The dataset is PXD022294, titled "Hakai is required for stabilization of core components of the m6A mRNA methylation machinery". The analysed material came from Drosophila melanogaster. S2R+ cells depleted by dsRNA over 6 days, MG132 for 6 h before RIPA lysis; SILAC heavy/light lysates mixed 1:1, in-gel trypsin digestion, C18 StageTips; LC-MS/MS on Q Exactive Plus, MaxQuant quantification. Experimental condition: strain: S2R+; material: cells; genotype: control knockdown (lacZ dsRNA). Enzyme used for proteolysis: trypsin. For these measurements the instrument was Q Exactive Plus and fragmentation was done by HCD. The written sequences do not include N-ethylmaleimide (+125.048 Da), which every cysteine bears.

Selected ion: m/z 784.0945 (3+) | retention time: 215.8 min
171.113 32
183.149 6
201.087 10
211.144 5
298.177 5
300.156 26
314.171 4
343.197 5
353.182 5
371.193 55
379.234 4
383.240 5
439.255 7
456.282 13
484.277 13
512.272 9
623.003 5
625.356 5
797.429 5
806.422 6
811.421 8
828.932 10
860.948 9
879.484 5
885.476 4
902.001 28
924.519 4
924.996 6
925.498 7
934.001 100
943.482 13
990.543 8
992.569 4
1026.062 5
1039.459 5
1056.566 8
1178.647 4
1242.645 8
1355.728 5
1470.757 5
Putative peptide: GLEAIPLSVDLWIHYLM(+15.99)HVK
Estimated confidence: confident, 99%
Molecular formula: C111H172N26O28S; Theoretical neutral mass: 2349.2555 Da; Mass error: +2.6 ppm; Cleavages seen: 13 of 19; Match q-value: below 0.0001; From protein: Pre-mRNA-processing factor 39 (Prp39, Q7KRW8); Taxon: Drosophila melanogaster; Measured neutral mass: 2349.262 Da; Order taken from the database: G1-L2, S8-V9, Y15-M17, H18-K20
Ion assignments:
mz,ion
171.113,b2
183.149,internal IP-CO
201.087,internal EA
211.144,internal IP
298.177,internal PLS
300.156,b3
314.171,internal LEA
343.197,a4
353.182,b4-H2O
371.193,b4
383.240,y3
456.282,a5
484.277,b5
512.272,internal PLSVD
625.356,internal PLSVDL
806.422,y6
828.932,y13²⁺
879.484,y7-CH4SO
885.476,y14²⁺
902.001,b16-H2O²⁺
924.996,y15-H2O²⁺
925.498,y15-H2O²⁺ 13C
934.001,y15²⁺
943.482,y7
990.543,y16²⁺
992.569,y8-CH4SO
1026.062,y17²⁺
1056.566,y8
1178.647,y9-CH4SO
1242.645,y9
1355.728,y10
1470.757,y11